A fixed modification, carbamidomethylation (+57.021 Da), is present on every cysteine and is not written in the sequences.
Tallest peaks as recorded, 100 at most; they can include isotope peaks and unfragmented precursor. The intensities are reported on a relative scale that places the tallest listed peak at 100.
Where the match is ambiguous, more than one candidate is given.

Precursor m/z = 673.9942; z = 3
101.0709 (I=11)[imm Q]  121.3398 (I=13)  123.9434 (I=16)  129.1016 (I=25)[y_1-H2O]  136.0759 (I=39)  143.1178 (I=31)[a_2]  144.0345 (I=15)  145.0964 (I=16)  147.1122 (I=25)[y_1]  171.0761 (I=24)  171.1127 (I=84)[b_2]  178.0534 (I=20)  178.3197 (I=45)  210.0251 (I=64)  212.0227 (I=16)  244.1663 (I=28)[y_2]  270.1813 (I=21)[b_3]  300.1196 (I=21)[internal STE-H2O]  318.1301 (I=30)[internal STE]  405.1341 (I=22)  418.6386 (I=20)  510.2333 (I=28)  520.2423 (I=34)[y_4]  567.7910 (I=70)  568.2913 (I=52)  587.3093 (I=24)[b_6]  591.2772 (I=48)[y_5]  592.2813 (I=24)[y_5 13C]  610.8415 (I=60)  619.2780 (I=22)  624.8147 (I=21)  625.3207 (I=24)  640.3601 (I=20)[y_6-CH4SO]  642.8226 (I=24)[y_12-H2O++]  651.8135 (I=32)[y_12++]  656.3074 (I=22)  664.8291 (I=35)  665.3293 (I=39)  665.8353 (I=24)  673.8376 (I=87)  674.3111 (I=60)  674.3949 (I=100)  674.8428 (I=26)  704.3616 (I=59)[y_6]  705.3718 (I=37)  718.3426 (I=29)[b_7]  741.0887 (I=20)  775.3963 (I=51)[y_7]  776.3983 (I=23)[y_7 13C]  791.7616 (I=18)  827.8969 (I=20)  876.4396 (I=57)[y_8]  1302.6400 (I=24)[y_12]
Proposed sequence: VAVSTEMPSQNTALAEM[Oxidation]PK - 99%
Precursor mass error: -2.2 ppm
Share of listed intensity explained: 40%
Bond coverage: 11 of 18
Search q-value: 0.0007
Protein match: Aurora kinase B-A (aurkb-a, Q6DE08)
Organism: Xenopus laevis
Order not shown by the fragments: V1-A2, S4-E6, P8-N11, E16-M17

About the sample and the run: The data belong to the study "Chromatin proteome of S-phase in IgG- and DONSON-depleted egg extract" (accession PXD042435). The sample analysed here came from Xenopus laevis. Sample conditions: material: egg extract replicating chromatin; fraction: band 09. Proteins were cut into peptides with trypsin. Run on Orbitrap Fusion Lumos.